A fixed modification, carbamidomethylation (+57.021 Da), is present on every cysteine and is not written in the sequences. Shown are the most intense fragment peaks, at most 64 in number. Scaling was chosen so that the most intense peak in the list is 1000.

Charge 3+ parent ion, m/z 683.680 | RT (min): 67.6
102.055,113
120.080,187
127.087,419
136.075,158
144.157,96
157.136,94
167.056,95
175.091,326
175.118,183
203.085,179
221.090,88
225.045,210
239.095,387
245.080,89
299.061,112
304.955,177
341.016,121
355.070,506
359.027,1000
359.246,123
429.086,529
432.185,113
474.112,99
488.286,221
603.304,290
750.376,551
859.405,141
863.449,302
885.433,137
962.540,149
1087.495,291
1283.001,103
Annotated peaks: 175.12 [y1], 359.25 [y3], 488.29 [y4], 603.30 [y5], 750.38 [y6], 863.45 [y7], 962.54 [y8], 203.09 [b2], 859.41 [b8], 1087.50 [b10], 175.09 [a2], 102.06 [imm. E], 120.08 [imm. F]
Sequence: AMATRPACVEVLFDELAR
Probability correct: 99%
PTMs: only the fixed ones
Chemical formula: C88H145N25O27S2
Matched intensity: 40%
Cleavages seen: 9 of 17
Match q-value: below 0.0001
From protein: Acyl-CoA dehydrogenase (fadE8, A0A655AFW7)
Measured neutral mass: 2048.018 Da
Residues whose order the peaks leave open: A1-M2, A3-C8, V9-E10, L16-A17

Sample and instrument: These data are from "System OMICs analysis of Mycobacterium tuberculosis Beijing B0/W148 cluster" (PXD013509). Organism(s): Mycobacterium tuberculosis. Proteogenomic and multi-omics characterisation of Mycobacterium tuberculosis strain RUS_B0, a representative of the Beijing B0/W148 cluster, compared with reference strain H37Rv. Label-free proteomics of cultured cells was combined with genome and RNA-seq data to find expression differences, correct gene start sites and identify new genes; the H37Rv proteome came from a separate dataset. The sample: material: cells; medium: Middlebrook 7H9 with OADC; extract: whole-cell lysate, in-gel trypsin digest. The digest was prepared with trypsin. Acquisition instrument: Q Exactive.